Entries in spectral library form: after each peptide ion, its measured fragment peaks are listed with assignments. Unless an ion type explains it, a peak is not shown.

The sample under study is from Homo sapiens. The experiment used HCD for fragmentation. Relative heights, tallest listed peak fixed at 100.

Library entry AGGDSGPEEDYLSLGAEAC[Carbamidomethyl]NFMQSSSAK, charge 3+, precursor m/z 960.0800
201.087:9 [internal-AE]
201.123:17 [y2-NH3]
218.151:8 [y2]
258.109:18 [internal-GAE]
258.146:15 [internal-SLG]
275.081:9 [internal-C[Carbamidomethyl]N]
301.115:9 [b4]
305.183:18 [y3]
392.214:34 [y4]
479.248:74 [y5]
590.282:21 [y6-NH3]
607.308:40 [y6]
738.348:65 [y7]
800.315:16 [b9]
885.415:46 [y8]
915.326:40 [b10]
999.455:73 [y9]
1060.384:17 [b11-H2O]
1078.403:33 [b11]
1142.469:14 [y10-NH3]
1159.487:100 [y10]
1173.467:15 [b12-H2O]
1191.460:33 [b12]
1230.528:87 [y11]
1260.504:64 [b13-H2O]
1278.509:31 [b13]
1359.563:45 [y12]
1430.614:19 [y13]
1431.609:21 [y13 iso1]
1487.635:50 [y14]
Certainty: high

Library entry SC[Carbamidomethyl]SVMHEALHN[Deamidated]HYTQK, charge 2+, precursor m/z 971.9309
248.068:26 [b2]
317.090:38 [b3-H2O]
335.100:31 [b3]
376.217:65 [y3]
416.157:54 [b4-H2O]
434.168:21 [b4]
539.279:39 [y4]
676.340:49 [y5]
689.829:31 [y11^2+]
702.264:34 [b6]
702.795:23 [b12^2+]
755.349:28 [y12^2+]
784.325:21 [b13^2+]
791.371:28 [y6]
825.843:32 [b14-H2O^2+]
831.306:42 [b7]
834.850:19 [b14^2+]
848.400:20 [y14^2+]
889.873:22 [b15-H2O^2+]
898.878:41 [b15^2+]
902.344:37 [b8]
928.428:43 [y7]
962.925:68 [precursor-H2O^2+]
963.423:100 [precursor-NH3^2+]
1015.428:32 [b9]
1041.514:21 [y8]
1112.550:39 [y9]
1241.593:39 [y10]
1267.518:45 [b11]
1378.652:53 [y11]
1404.583:24 [b12]
1509.695:28 [y12]
Certainty: high

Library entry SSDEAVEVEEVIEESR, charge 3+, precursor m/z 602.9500
143.117:19 [internal-AV-CO]
171.112:16 [internal-AV]
175.119:30 [y1]
201.124:53 [internal-VE-CO]
229.118:30 [internal-VE]
259.093:15 [internal-EE]
262.151:37 [y2]
316.113:11 [internal-DEA]
391.195:26 [y3]
490.181:15 [b5]
520.237:75 [y4]
589.245:17 [b6]
633.320:100 [y5]
718.281:10 [b7]
732.390:45 [y6]
817.357:12 [b8]
861.430:30 [y7]
990.473:29 [y8]
Certainty: fairly high

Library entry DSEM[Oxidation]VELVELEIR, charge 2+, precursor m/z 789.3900
175.119:41 [y1]
243.134:9 [internal-EL]
259.076:22 [internal-EM[Oxidation]-H2O]
277.085:22 [internal-EM[Oxidation]]
288.203:74 [y2]
314.098:31 [b3-H2O]
332.107:8 [b3]
358.144:7 [internal-EM[Oxidation]V-H2O]
376.154:10 [internal-EM[Oxidation]V]
417.246:11 [y3]
461.134:26 [b4-H2O]
479.144:24 [b4]
530.331:35 [y4]
578.210:7 [b5]
659.371:82 [y5]
758.442:79 [y6]
871.526:92 [y7]
1000.571:100 [y8]
1099.646:39 [y9]
1182.676:10 [y10-CH4SO]
Certainty: high

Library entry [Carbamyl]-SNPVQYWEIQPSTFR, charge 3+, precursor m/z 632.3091
136.076:11 [immonium Y]
159.092:16 [immonium W]
169.134:11 [internal-PV-CO]
175.119:12 [y1]
197.129:9 [internal-PV]
227.078:6 [b2-H2O]
242.150:6 [internal-IQ]
245.088:4 [b2]
304.163:7 [y5^2+]
316.129:4 [internal-WE]
325.186:25 [internal-PVQ]
342.140:5 [b3]
359.187:6 [y6-H2O^2+]
424.182:4 [b4-NH3]
441.208:6 [b4]
488.250:6 [internal-PVQY]
510.266:11 [y4]
569.268:5 [b5]
590.298:6 [y5-NH3]
607.320:100 [y5]
674.329:5 [internal-PVQYW]
715.307:4 [b6-NH3]
717.372:5 [y6-H2O]
718.352:11 [y6-NH3]
732.329:8 [b6]
735.377:22 [y6]
803.370:10 [internal-PVQYWE]
848.465:14 [y7]
977.507:10 [y8]
1163.583:8 [y9]
1326.655:5 [y10]
Certainty: high

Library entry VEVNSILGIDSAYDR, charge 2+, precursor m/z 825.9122
136.074:79 [immonium Y]
143.117:6 [internal-LG-CO]
171.111:5 [internal-LG]
175.117:36 [y1]
201.121:38 [a2]
214.117:5 [internal-VN]
229.116:52 [b2]
290.143:5 [y2]
297.151:10 [internal-NSI-H2O]
315.163:14 [internal-NSI]
328.182:6 [b3]
611.274:62 [y5]
624.334:5 [b6-H2O]
726.297:38 [y6]
839.383:14 [y7]
896.401:100 [y8]
1009.487:98 [y9]
1122.564:18 [y10]
1209.597:16 [y11]
1323.650:9 [y12]
1324.650:10 [y12 iso1]
Certainty: high